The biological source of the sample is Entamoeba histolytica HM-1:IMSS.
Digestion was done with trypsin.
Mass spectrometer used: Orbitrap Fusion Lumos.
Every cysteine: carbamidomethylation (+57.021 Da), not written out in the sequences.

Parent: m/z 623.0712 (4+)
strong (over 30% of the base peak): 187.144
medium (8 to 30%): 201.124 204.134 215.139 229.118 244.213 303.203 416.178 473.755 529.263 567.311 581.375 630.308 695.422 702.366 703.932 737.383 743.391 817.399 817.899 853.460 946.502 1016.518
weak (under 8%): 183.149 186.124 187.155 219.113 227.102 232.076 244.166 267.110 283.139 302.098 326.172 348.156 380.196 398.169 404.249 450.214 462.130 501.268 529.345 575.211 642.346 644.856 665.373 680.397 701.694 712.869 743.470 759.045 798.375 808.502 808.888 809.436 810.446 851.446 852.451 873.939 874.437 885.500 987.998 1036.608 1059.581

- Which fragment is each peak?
  187.14: a2 | 946.50: y8 | 215.14: b2 | 817.90: y14^2+i | 743.39: b7 | 204.13: y2 | 201.12: internal TV | 416.18: internal GDKD | 817.40: y14^2 | 473.76: y8^2 | 567.31: y5 | 303.20: y3 | 229.12: internal DI | 630.31: b6 | 737.38: y13^2 | 1016.52: b9 | 874.44: y15^2+i | 186.12: y2-18 | 244.17: a3 | 404.25: y4 | 680.40: y6 | 873.94: y15^2 | 809.44: y7 | 759.05: y20^3 | 462.13: internal CADD | 808.89: y14-17^2 | 302.10: internal ADD | 988.00: y17^2 | 232.08: internal CA | 701.69: y18^3 | 1059.58: y9 | 267.11: internal HE

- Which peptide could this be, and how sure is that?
  TLGDKDIICADDLIHEIYTVGK (confidence 99%)

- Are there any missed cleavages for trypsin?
  Yes, 1: after K5.